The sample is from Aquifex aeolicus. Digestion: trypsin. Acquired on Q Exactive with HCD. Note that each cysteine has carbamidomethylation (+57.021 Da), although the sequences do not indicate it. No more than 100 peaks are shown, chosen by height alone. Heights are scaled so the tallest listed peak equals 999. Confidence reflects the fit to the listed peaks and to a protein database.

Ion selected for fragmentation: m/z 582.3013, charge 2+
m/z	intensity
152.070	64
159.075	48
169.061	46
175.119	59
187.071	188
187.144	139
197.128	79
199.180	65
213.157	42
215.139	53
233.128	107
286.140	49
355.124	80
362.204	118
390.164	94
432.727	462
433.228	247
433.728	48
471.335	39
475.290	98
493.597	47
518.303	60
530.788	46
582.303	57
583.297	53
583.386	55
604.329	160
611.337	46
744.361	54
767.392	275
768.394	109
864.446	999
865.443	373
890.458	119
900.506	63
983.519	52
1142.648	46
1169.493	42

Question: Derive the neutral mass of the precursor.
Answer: Subtract 1.00728 from the m/z and multiply the result by 2: 1162.588 Da.

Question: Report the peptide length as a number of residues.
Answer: 10 residues.

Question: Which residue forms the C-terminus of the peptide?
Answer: K = lysine.

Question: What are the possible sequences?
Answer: ADIPYELSQK, probability 99%

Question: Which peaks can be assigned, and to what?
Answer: 159.075 [a2]; 169.061 [b2-H2O]; 187.071 [b2]; 362.204 [y3]; 390.164 [internal PYE]; 432.727 [y7++]; 433.228 [y7++ 13C]; 433.728 [y7++ 13C2]; 475.290 [y4]; 582.303 [precursor++]; 604.329 [y5]; 767.392 [y6]; 768.394 [y6 13C]; 864.446 [y7]; 865.443 [y7 13C]

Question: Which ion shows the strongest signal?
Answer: m/z 864.446 is identified as y7, representing the last 7 residues (PYELSQK), charge 1+.

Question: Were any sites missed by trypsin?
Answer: Zero missed sites.

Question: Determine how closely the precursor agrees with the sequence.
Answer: The calculated m/z is 582.3008, so the error is +0.9 ppm.

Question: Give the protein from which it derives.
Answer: Nitroreductase domain-containing protein (aq_922, O67067), residues 141 to 150.